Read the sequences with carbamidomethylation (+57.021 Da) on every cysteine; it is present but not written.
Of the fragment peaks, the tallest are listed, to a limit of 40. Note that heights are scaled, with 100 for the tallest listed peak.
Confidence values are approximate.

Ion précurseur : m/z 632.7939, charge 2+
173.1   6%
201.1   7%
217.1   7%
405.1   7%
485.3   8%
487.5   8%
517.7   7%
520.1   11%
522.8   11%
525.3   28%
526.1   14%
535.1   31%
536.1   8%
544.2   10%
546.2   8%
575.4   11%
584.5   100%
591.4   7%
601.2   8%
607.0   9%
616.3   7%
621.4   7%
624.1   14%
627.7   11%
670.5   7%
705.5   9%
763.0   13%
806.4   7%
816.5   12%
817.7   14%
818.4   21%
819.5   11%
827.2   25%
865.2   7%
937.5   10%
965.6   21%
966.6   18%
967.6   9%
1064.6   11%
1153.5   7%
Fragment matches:
  818.4 y7
  965.6 y8
  624.1 precursor-H2O^2
  1064.6 y9
  520.1 y4
  819.5 y7 M+1
  544.2 b5-NH3
  201.1 b2
  405.1 y3
  616.3 y5-NH3
  173.1 a2
ID: AEVFNALDDDR
Confidence: 99%
Molecular formula: C53H81N15O21 | Error: +0.1 ppm | Explained intensity: 23% | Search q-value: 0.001 | Protein: Centrosomal protein 20 (CEP20, Q96NB1) | Location: 30-40 | Species: Homo sapiens | Neutral mass: 1263.573 Da

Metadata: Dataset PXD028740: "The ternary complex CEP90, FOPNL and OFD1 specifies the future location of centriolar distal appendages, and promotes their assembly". Material from Homo sapiens was analysed. Proteins were subjected to digestion with trypsin. Fragmentation was carried out by CID, with Orbitrap Fusion as the instrument. Fragment tolerance: 0.5 m/z.